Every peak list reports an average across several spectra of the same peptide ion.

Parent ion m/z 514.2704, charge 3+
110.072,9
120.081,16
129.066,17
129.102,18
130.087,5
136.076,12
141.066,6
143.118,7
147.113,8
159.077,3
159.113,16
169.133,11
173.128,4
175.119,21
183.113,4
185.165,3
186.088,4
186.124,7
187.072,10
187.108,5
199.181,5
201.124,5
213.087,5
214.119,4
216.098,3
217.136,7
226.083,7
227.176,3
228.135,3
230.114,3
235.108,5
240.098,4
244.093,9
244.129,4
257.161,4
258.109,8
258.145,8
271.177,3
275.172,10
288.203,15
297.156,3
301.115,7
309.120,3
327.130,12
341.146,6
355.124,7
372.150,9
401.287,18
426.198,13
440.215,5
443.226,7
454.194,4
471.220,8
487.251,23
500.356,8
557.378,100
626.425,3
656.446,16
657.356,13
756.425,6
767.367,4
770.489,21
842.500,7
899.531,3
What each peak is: y1-H2O 129.10 | y1-NH3 130.09 | y1 147.11 | a2 216.10 | b2-H2O 226.08 | b2 244.09 | y4++ 244.13 | y2-H2O 257.16 | y2-NH3 258.15 | y2 275.17 | b3-H2O 327.13 | b4-H2O 440.22 | y4 487.25 | y6 657.36 | y7 756.43 | b7-H2O 767.37
Best match: ENTLQQAVGLPDQK
Probability: 0.90
Theoretical neutral mass: 1539.7893 Da | From protein: Thiol:disulfide interchange protein DsbG (dsbG, P77202) | Residues: 226-239 | Residues whose order the peaks leave open: E1-N2, T3-A7, G9-L10, P11-D12

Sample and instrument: Sample source (organism): Escherichia coli. MS2 fragmentation method: HCD.